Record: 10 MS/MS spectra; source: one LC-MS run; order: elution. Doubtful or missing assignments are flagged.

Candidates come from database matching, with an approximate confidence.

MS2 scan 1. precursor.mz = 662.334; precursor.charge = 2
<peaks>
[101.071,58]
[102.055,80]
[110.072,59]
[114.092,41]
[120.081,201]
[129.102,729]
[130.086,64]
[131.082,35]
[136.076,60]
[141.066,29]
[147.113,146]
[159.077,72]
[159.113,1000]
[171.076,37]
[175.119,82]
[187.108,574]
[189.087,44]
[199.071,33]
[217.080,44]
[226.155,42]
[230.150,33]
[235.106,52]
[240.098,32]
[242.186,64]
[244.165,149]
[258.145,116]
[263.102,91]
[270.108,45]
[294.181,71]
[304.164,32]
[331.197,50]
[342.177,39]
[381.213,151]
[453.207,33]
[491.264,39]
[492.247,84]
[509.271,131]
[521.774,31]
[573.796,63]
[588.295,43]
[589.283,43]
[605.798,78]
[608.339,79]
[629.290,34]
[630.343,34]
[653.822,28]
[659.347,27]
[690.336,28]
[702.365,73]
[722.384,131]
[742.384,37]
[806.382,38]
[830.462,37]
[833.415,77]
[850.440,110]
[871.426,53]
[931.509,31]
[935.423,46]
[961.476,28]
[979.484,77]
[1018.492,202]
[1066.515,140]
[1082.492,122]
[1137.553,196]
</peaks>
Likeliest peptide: FDETKLEESPK picked at isotope +1 - 0.90
Monoisotopic mass: 1321.6402 Da
Protein match: Uncharacterized protein (PTTT1_LOCUS12779, A0A8J9X1P6)
Taxon: Phaeodactylum tricornutum
Peaks accounted for: {"102.055": "imm(E)", "120.081": "imm(F)", "129.102": "y1-H2O+", "130.086": "y1-NH3+", "147.113": "y1+", "226.155": "y2-H2O+", "235.106": "a2+", "244.165": "y2+", "263.102": "b2+", "331.197": "y3+", "521.774": "y9-H2O++", "588.295": "y10++", "589.283": "y5+", "702.365": "y6+", "830.462": "y7+", "931.509": "y8+"}

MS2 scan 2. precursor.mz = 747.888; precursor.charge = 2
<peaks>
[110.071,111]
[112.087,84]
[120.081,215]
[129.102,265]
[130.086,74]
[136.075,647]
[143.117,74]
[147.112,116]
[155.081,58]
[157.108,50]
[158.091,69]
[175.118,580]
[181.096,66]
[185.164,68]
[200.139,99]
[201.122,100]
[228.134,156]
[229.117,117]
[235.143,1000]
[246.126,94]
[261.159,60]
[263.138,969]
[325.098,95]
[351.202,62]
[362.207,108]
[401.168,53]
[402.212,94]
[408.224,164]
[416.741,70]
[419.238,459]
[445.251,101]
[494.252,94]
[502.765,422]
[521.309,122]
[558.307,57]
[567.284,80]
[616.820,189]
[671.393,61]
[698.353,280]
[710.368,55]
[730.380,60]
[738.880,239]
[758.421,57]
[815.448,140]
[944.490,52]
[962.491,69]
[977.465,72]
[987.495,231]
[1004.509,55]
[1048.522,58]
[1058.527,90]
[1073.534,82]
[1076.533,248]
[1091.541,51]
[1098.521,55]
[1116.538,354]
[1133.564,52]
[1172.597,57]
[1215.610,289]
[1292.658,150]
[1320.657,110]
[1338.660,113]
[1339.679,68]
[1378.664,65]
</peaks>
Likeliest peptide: VYVED[Carbamidomethyl]GSLRPFR - 0.75
Peaks accounted for: {"112.087": "imm(R-NH3)", "120.081": "imm(F)", "136.075": "imm(Y)", "157.108": "y1-H2O+", "158.091": "y1-NH3+", "175.118": "y1+", "201.122": "int SL", "229.117": "int VE", "235.143": "a2+", "263.138": "b2+", "362.207": "b3+", "401.168": "int VED[Carbamidomethyl]", "402.212": "y3-NH3+", "408.224": "y7-NH3++", "416.741": "y7++", "419.238": "y3+", "494.252": "y8-NH3++", "502.765": "y8++", "558.307": "y4-NH3+", "567.284": "y9++", "616.820": "y10++", "671.393": "y5-NH3+", "698.353": "y11++", "738.880": "precursor-H2O++", "758.421": "y6-NH3+", "815.448": "y7-NH3+", "987.495": "y8-NH3+", "1058.527": "b9-H2O+", "1076.533": "b9+", "1116.538": "y9-NH3+", "1133.564": "y9+", "1215.610": "y10-NH3+", "1292.658": "a11+", "1320.657": "b11+", "1378.664": "y11-NH3+"}

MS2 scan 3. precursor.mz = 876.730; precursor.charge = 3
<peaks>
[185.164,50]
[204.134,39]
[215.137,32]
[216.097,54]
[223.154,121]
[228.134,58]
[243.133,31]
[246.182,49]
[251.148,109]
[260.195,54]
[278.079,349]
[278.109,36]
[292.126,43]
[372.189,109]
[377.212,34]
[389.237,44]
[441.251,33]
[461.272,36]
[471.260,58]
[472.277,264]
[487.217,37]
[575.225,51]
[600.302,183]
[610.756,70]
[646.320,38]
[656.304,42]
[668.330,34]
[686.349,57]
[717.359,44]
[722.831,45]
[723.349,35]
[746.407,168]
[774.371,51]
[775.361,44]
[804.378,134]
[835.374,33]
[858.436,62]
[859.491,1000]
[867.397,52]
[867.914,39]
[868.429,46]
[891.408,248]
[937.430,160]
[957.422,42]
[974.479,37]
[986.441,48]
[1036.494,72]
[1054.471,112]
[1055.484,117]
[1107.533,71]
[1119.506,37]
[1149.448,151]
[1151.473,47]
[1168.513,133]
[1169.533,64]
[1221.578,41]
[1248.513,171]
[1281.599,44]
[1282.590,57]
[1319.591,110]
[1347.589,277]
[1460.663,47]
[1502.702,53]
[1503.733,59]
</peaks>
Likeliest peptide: M[Dioxidation]NLEENDRDVVINYSNDNTNVK - 0.85
Monoisotopic mass: 2627.1769 Da
Protein match: Gfo/Idh/MocA-like oxidoreductase N-terminal domain-containing protein (PHATRDRAFT_49287, B7GA38)
Taxon: Phaeodactylum tricornutum
Peaks accounted for: {"246.182": "y2+", "278.079": "b2+", "461.272": "y4+", "575.225": "b9++", "804.378": "y7+", "891.408": "y8+", "1054.471": "y9+", "1055.484": "y9+ iso1", "1119.506": "y19++", "1149.448": "b9+", "1168.513": "y10+", "1248.513": "b10+", "1281.599": "y11+", "1319.591": "a11+", "1347.589": "b11+", "1460.663": "b12+"}

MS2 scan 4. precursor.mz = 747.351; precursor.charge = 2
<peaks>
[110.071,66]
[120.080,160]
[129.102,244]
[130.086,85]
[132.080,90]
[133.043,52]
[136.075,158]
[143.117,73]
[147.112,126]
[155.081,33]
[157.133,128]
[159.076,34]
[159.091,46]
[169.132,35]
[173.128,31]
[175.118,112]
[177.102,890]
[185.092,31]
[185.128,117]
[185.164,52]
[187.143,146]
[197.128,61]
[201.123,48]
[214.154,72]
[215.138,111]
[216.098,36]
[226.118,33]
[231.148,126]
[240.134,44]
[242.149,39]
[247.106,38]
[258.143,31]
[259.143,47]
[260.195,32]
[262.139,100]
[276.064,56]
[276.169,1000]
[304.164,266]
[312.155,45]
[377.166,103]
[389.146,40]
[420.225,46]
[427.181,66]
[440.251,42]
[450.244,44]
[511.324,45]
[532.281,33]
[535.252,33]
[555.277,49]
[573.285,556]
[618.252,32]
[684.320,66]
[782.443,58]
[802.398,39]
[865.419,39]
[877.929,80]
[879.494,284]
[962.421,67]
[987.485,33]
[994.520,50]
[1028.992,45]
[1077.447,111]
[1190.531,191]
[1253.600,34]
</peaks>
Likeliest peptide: [Carbamidomethyl]-FVIDC[Carbamidomethyl]TQPVDDK - 0.70
Peaks accounted for: {"120.080": "imm(F)", "129.102": "y1-H2O+", "130.086": "y1-NH3+", "133.043": "imm(C(cam))", "147.112": "y1+", "169.132": "int PV-CO", "177.102": "a1+", "197.128": "int PV", "226.118": "int QP", "262.139": "y2+", "276.064": "int DC[Carbamidomethyl]", "276.169": "a2+", "304.164": "b2+", "312.155": "int PVD", "377.166": "y3+", "389.146": "int IDC[Carbamidomethyl]", "427.181": "int PVDD", "555.277": "y5-H2O+", "573.285": "y5+", "684.320": "y6-NH3+", "802.398": "y7+", "962.421": "y8+", "1077.447": "y9+", "1190.531": "y10+"}

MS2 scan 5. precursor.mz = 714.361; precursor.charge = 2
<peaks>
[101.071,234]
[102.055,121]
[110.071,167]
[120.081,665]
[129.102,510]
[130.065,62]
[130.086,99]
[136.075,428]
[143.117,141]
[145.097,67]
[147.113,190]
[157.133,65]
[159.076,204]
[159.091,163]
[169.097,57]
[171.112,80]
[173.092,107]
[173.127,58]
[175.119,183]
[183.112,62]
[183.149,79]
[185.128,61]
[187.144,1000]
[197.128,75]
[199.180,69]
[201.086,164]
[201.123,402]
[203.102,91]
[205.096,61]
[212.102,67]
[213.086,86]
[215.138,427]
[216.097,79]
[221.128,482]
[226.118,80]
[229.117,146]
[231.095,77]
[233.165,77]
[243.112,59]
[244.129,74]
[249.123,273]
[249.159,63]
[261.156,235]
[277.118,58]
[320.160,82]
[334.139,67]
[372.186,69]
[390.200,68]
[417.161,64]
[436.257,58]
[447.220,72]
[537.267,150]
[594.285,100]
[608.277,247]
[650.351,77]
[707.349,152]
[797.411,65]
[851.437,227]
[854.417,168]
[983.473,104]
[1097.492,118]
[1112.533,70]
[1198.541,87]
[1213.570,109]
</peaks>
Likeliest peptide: TLTEE[Carbamidomethyl]FIFENK - 0.35
Peaks accounted for: {"102.055": "imm(E)", "120.081": "imm(F)", "129.102": "y1-H2O+", "130.086": "y1-NH3+", "147.113": "y1+", "187.144": "a2+", "197.128": "b2-H2O+", "215.138": "b2+", "244.129": "y2-NH3+", "261.156": "y2+", "372.186": "y3-H2O+", "390.200": "y3+", "417.161": "int TEE[Carbamidomethyl]", "447.220": "int E[Carbamidomethyl]FI", "537.267": "y4+", "650.351": "y5+", "797.411": "y6+", "983.473": "y7+", "1112.533": "y8+", "1213.570": "y9+"}

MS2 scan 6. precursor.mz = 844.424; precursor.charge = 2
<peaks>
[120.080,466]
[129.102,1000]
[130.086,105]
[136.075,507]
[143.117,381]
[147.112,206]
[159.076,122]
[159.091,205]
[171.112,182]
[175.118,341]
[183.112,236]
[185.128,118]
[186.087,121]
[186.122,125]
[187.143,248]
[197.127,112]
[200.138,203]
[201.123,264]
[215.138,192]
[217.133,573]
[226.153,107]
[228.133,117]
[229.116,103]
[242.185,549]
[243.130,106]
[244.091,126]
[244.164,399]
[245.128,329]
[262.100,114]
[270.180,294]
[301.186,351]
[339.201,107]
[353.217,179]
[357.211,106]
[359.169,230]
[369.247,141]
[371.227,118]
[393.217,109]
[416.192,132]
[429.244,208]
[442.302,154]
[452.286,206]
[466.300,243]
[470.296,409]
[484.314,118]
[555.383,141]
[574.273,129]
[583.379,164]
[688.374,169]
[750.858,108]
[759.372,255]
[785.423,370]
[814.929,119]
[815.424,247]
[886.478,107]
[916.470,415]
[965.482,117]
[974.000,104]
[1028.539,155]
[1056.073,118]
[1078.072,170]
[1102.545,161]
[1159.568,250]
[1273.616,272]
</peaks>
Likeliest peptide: AVPFNGWTSE[Carbamidomethyl]LGGAPK - 0.70
Peaks accounted for: {"120.080": "imm(F)", "129.102": "y1-H2O+", "130.086": "y1-NH3+", "143.117": "a2+", "147.112": "y1+", "159.091": "imm(W)", "171.112": "b2+", "186.087": "int GGA", "226.153": "y2-H2O+", "228.133": "int LGG", "244.164": "y2+", "359.169": "int PFN", "416.192": "int PFNG", "429.244": "y5+", "750.858": "y14-NH3++", "759.372": "y14++", "815.424": "y8+", "916.470": "y9+", "1102.545": "y10+", "1159.568": "y11+", "1273.616": "y12+"}

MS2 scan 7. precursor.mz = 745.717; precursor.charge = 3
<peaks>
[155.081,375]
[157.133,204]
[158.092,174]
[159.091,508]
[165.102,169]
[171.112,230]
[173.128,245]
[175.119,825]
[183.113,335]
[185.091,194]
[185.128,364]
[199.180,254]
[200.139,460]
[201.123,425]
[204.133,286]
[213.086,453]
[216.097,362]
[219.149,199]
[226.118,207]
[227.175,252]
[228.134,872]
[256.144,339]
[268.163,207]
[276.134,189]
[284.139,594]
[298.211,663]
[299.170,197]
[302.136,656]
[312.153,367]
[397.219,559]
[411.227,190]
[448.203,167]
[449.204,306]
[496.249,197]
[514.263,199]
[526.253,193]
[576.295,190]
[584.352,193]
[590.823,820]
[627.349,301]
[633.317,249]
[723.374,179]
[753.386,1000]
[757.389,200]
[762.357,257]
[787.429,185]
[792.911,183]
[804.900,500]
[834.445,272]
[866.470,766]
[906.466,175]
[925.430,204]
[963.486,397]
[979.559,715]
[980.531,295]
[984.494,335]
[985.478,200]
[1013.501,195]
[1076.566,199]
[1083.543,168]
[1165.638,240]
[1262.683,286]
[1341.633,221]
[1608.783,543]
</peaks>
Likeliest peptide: [Carbamidomethyl]-LGATNIPGIEEVNFFKEDGK - 0.85
Monoisotopic mass: 2234.1219 Da
Protein match: Nascent polypeptide-associated complex subunit beta (PTTT1_LOCUS26078, A0A8J9X4J6)
Taxon: Phaeodactylum tricornutum
Peaks accounted for: {"171.112": "b1+", "200.139": "a2+", "204.133": "y2+", "228.134": "b2+", "268.163": "int IPG", "299.170": "b3+", "302.136": "y3-NH3+", "448.203": "y4+", "496.249": "b5-H2O+", "514.263": "b5+", "526.253": "int PGIEE", "576.295": "y5+", "627.349": "b6+", "723.374": "y6+", "804.900": "y14++", "984.494": "y8+", "1083.543": "y9+", "1341.633": "y11+", "1608.783": "y14+"}

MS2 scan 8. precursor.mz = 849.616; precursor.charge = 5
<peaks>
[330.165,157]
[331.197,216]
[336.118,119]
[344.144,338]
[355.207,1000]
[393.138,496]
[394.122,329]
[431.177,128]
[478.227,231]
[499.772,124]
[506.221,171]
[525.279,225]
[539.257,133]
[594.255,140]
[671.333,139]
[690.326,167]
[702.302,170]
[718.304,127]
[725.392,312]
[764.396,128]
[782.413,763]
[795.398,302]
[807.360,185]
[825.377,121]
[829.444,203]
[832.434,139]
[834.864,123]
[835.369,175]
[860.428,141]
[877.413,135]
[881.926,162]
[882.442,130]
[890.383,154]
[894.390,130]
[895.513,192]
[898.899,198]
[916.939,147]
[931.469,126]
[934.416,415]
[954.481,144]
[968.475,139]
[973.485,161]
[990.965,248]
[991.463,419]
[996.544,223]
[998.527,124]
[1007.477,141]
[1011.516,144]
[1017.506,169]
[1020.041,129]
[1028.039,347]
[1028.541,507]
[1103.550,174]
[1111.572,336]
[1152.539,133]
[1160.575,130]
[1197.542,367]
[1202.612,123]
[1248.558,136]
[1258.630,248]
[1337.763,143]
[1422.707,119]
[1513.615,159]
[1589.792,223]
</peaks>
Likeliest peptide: GGYDLDVSELFDGNNKFIADKLAGDPAYFDTLGTVH[Carbamidomethyl]SPK - 0.40
Peaks accounted for: {"330.165": "int SEL", "331.197": "y3+", "336.118": "int GYD", "344.144": "int DLD", "393.138": "b4+", "431.177": "int DVSE", "478.227": "a5+", "506.221": "b5+", "525.279": "y4+", "594.255": "int PAYFD", "702.302": "b7-H2O+", "725.392": "y6+", "764.396": "y7-H2O+", "782.413": "y7+", "795.398": "y14++", "807.360": "b8+", "916.939": "y17++", "973.485": "y18++", "996.544": "y9+", "1028.541": "y19-H2O++", "1103.550": "y30+++", "1111.572": "y10+", "1258.630": "y11+", "1589.792": "y14+"}

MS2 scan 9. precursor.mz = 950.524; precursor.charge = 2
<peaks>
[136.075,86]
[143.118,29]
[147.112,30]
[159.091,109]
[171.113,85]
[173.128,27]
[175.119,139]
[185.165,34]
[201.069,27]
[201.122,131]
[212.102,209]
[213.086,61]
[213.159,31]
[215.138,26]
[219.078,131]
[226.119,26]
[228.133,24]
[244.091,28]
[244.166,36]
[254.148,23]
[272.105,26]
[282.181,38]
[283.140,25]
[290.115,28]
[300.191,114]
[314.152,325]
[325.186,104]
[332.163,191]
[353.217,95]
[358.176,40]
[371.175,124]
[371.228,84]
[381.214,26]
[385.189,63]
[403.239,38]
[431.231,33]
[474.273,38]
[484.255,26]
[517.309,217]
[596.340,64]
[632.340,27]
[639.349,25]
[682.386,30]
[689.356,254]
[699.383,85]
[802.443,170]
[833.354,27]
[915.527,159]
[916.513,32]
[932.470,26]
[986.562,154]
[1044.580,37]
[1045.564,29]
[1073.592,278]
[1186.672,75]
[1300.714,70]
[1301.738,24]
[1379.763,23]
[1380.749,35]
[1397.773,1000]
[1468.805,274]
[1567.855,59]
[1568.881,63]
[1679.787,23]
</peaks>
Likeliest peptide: MSIVAPNLSALIGDTVAAR picked at isotope +1 - 0.99
Monoisotopic mass: 1898.0295 Da
Protein match: Nucleolar protein 56 (PHATR_18579, B5Y4Z7)
Taxon: Phaeodactylum tricornutum
Peaks accounted for: {"143.118": "int VA-CO", "171.113": "int VA", "173.128": "int SI-CO", "175.119": "y1+", "185.165": "int IV-CO", "201.069": "b2-H2O+", "201.122": "int SI", "212.102": "int PN", "213.159": "int IV", "219.078": "b2+", "228.133": "int NL", "282.181": "int SIV-H2O", "283.140": "int APN", "300.191": "int SIV", "314.152": "b3-H2O+", "325.186": "int PNL", "332.163": "b3+", "371.228": "int SIVA", "403.239": "a4+", "431.231": "b4+", "484.255": "b5-H2O+", "517.309": "y5+", "596.340": "int PNLSAL", "632.340": "y6+", "689.356": "y7+", "699.383": "y14++", "802.443": "y8+", "915.527": "y9+", "986.562": "y10+", "1073.592": "y11+", "1186.672": "y12+", "1300.714": "y13+", "1379.763": "y14-H2O+", "1380.749": "y14-NH3+", "1397.773": "y14+", "1468.805": "y15+", "1567.855": "y16+"}

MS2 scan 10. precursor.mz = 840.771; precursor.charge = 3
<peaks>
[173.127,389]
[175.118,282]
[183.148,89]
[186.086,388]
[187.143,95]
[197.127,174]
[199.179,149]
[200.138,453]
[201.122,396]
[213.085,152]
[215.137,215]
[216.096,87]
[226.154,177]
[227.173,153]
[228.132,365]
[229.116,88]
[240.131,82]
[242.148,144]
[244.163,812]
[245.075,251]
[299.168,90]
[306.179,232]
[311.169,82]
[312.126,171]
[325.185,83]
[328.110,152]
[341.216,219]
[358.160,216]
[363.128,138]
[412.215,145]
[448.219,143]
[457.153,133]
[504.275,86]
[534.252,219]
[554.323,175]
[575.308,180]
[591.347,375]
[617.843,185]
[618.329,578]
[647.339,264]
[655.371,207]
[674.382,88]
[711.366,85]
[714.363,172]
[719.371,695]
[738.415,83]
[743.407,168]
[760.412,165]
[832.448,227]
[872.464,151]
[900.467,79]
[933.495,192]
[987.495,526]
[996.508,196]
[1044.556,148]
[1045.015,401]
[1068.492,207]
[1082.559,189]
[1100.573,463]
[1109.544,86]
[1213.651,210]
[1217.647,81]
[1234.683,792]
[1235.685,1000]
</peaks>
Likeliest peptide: SLSVKDIEDLIEDETITGGM[Oxidation]IPK picked at isotope +1 - 0.90
Monoisotopic mass: 2518.2724 Da
Protein match: acetylglutamate kinase (PTTT1_LOCUS5746, A0A8J9S0A4)
Taxon: Phaeodactylum tricornutum
Peaks accounted for: {"173.127": "a2+", "201.122": "b2+", "216.096": "int TGG", "226.154": "y2-H2O+", "244.163": "y2+", "358.160": "int DIE", "363.128": "int TGGM[Oxidation]", "504.275": "y4+", "554.323": "y6-CH4SO+", "618.329": "y6+", "655.371": "y7-CH4SO+", "719.371": "y7+", "832.448": "y8+", "872.464": "b8+", "933.495": "y9+", "987.495": "b9+", "1082.559": "b10-H2O+", "1100.573": "b10+", "1213.651": "b11+"}

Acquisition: In terms of species, the sample is from Phaeodactylum tricornutum. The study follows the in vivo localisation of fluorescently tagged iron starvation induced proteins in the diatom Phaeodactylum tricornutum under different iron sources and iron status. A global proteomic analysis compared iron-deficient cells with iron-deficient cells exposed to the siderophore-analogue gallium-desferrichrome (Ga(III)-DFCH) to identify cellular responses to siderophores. Experimental condition: material: cells. Protein digestion was performed with trypsin. The measurements were made on Q Exactive Plus.